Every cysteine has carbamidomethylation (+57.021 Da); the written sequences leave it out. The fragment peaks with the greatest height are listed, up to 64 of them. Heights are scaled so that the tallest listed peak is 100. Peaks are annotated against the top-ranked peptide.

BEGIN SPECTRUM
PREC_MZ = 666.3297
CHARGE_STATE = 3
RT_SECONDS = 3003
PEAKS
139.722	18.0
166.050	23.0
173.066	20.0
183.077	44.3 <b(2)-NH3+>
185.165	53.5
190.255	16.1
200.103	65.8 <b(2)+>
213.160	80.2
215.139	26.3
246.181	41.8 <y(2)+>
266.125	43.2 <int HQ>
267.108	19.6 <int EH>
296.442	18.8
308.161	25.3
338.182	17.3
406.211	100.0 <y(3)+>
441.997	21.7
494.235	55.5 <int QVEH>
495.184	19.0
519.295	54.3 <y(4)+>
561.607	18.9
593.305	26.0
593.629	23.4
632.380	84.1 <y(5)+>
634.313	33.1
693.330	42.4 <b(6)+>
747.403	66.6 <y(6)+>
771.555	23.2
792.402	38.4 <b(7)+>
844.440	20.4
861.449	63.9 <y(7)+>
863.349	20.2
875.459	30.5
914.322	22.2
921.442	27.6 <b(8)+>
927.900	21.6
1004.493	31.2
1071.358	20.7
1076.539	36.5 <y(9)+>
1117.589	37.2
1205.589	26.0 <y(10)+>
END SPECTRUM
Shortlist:
1) AQVEHQVETNNDLLCVK (secure)
Mods: only the fixed ones
Formula: C83H137N25O30S
Precursor mass error: -0.6 ppm
Bonds covered: 10 of 16
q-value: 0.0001
Protein match: Keratin, type I cytoskeletal 18-like (LOC115577206, A0A671WW90)
Measured neutral mass: 1995.967 Da
Residues the ladder does not order: A1-Q2, V3-Q6, T9-N10, V16-K17

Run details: Organism(s): Sparus aurata. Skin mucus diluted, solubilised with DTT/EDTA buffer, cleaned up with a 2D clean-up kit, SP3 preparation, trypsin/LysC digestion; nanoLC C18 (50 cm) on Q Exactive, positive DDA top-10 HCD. The sample: material: skin mucus; treatment: hypoxia. Cleaved with trypsin. Measured on Q Exactive.